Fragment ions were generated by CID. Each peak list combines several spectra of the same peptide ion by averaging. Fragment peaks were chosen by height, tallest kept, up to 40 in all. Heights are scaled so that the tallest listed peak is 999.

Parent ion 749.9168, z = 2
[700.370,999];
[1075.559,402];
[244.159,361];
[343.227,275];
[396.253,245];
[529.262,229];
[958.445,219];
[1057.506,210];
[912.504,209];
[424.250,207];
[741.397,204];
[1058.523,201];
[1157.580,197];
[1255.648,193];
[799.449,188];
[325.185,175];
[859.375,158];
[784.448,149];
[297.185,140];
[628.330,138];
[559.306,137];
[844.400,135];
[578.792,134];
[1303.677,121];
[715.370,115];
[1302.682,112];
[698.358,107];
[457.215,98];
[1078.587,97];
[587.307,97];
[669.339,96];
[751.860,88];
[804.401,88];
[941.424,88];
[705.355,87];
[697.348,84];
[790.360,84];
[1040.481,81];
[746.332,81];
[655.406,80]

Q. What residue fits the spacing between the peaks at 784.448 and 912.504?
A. With a residue mass of 128.059, glutamine (Q) matches the gap of 128.056.

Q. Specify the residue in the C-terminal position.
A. Lysine (K)

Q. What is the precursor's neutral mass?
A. The m/z less the proton mass (1.00728), all multiplied by 2, is 1497.819 Da.

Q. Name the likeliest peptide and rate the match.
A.
- VPAGVYQENVVVPK 99%

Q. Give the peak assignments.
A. 700.370 is y13^2+ | 1075.559 is y9 | 244.159 is y2 | 343.227 is y3 | 396.253 is a5 | 529.262 is y9-H2O^2+ | 958.445 is b9 | 1057.506 is b10 | 912.504 is y8 | 424.250 is b5 | 741.397 is p-NH3^2+ | 1058.523 is y9-NH3 | 1157.580 is y10-NH3 | 1255.648 is b12 | 325.185 is b4 | 784.448 is y7 | 297.185 is a4 | 559.306 is a6 | 844.400 is b8 | 1303.677 is y12 M+1 | 715.370 is b7 | 1302.682 is y12 | 698.358 is b7-NH3 | 587.307 is b6 | 941.424 is b9-NH3 | 697.348 is b7-H2O | 1040.481 is b10-NH3 | 655.406 is y6

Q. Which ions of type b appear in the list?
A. b4, b5, b6, b7, b8, b9, b10 and b12.